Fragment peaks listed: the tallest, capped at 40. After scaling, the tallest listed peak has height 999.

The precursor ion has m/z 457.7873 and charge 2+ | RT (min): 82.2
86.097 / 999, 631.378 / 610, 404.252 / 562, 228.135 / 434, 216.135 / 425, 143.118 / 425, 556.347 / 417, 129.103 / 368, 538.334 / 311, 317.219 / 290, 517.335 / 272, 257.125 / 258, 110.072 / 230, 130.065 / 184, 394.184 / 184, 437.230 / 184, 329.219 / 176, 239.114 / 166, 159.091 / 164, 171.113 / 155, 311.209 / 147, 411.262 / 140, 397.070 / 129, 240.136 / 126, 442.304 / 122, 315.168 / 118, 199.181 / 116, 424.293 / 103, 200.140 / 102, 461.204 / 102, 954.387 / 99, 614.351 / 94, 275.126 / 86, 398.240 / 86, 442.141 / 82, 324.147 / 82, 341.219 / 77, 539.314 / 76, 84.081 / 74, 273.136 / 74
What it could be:
- GLINLSKLG [99%]
Modified residues: none; Chemical formula: C41H75N11O12; Calculated monoisotopic mass: 913.5597 Da; Bonds covered: 5 of 8; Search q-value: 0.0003; Source protein: Decorin (Dcn, P28654); Position in protein: 238-246; Species: Mus musculus; Order taken from the database: G1-L2, K7-G9
Annotation:
mz,ion
84.081,Imm-K-NH3
86.097,Imm-L/I
143.118,a2
171.113,b2
200.140,int. IN-CO
216.135,int. SK
228.135,int. IN
311.209,int. LSK-H2O
315.168,int. NLS
317.219,y3
329.219,int. LSK
341.219,int. LIN
398.240,b4
404.252,y4
411.262,b8-H2O^2
442.304,int. LSKL
517.335,y5
614.351,y6-NH3
631.378,y6

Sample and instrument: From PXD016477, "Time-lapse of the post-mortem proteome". Taxonomy: Mus musculus. Dentaries cleaned, crushed, HCl-demineralised; pellet resuspended in ammonium bicarbonate/DTT/urea, trypsin digested; nano-LC C18 120 min gradient on Q Exactive, DDA top-10, label-free spectral counting. Conditions of this sample: strain: CBB6F1; material: mandible (dentary); genotype: wild type; treatment: post-mortem at 21 °C; time: 24 h post-mortem. For digestion, trypsin was used. Data acquired on Q Exactive.